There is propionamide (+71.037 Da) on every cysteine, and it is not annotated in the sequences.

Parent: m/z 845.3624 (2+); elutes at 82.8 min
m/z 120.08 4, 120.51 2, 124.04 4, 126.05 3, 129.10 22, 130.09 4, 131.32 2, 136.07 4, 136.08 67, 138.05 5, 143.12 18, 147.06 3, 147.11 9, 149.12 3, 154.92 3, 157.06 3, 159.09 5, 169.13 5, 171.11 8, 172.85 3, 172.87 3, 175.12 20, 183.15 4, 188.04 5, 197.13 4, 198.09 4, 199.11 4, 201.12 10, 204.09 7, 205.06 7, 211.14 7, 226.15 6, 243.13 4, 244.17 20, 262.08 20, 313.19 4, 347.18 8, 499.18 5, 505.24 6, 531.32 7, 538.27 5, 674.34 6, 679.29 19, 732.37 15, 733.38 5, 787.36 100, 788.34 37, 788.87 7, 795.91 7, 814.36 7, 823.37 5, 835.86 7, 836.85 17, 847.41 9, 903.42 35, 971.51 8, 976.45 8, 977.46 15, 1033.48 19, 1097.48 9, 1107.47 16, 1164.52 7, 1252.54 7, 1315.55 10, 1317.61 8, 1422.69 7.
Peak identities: 147.11 = y(1) | 505.24 = y(4) | 679.29 = y(5) | 1097.48 = y(9) | 1315.55 = y(11) | 205.06 = b(2) | 262.08 = b(3) | 129.10 = y(1)-H2O | 130.09 = y(1)-NH3 | 1033.48 = y(9)-CH4SO | 1164.52 = y(10)-CH4SO | 198.09 = b(3)-CH4SO | 836.85 = parent-NH3++ | 159.09 = Imm-W
Proposed sequence: GM[Oxidation]GLSMGTM[Oxidation]ICGWDK (favoured); GM[Oxidation]GLSM[Oxidation]GTMICGWDK (outside chance)
The peaks do not settle the modification site.
Organism: Homo sapiens
Neutral mass: 1688.710 Da

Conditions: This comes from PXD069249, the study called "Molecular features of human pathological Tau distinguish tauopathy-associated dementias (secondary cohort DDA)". Sample source (organism): Homo sapiens. Conditions of this sample: material: brain tissue, Brodmann area 39; extract: sarkosyl-insoluble fraction; clinical group: progressive supranuclear palsy. For digestion, trypsin was used. Setup: Q Exactive HF, HCD.